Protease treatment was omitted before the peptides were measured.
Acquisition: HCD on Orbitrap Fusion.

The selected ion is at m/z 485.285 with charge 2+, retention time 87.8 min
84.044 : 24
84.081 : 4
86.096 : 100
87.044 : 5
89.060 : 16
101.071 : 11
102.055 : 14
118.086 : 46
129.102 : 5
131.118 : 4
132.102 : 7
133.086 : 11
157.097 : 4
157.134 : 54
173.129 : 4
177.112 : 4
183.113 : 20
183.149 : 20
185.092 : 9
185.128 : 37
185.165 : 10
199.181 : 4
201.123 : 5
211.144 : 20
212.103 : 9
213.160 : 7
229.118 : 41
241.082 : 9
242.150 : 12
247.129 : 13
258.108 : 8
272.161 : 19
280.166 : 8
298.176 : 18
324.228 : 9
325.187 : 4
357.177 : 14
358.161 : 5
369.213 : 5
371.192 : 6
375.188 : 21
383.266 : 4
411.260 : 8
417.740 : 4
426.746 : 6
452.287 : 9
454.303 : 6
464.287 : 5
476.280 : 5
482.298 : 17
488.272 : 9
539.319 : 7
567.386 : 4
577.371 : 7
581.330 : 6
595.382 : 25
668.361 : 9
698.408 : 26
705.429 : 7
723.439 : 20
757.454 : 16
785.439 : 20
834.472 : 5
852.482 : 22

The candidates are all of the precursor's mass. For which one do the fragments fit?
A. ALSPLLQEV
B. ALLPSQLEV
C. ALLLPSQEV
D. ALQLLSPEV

Choice A, ALSPLLQEV. Match counts for b and y ions: 13 for A, 8 for B, 8 for C and 6 for D.

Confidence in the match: near certain, 99%
Annotation: 118.086 is y(1) +V | 247.129 is y(2) +E | 375.188 is y(3) +Q | 488.272 is y(4) +L | 698.408 is y(6) +PL | 785.439 is y(7) +S | 185.128 is b(2) +AL | 272.161 is b(3) +S | 369.213 is b(4) +P | 482.298 is b(5) +L | 595.382 is b(6) +L | 723.439 is b(7) +Q | 852.482 is b(8) +E | 229.118 is y(2)-H2O | 357.177 is y(3)-H2O | 358.161 is y(3)-NH3 | 464.287 is b(5)-H2O | 577.371 is b(6)-H2O | 705.429 is b(7)-H2O | 834.472 is b(8)-H2O | 157.134 is a(2) | 454.303 is a(5) | 567.386 is a(6) | 476.280 is precursor-H2O^2+ | 157.097 is int SP-CO | 173.129 is int LS-CO | 183.113 is int LS-H2O | 183.149 is int PL-CO | 185.092 is int SP | 201.123 is int LS | 211.144 is int PL | 242.150 is int LQ | 258.108 is int QE | 280.166 is int LSP-H2O | 298.176 is int LSP | 324.228 is int PLL | 371.192 is int LQE | 411.260 is int LSPL | 452.287 is int PLLQ | 581.330 is int PLLQE | 84.044 is E-H2O immonium | 86.096 is L/I immonium | 101.071 is Q immonium | 102.055 is E immonium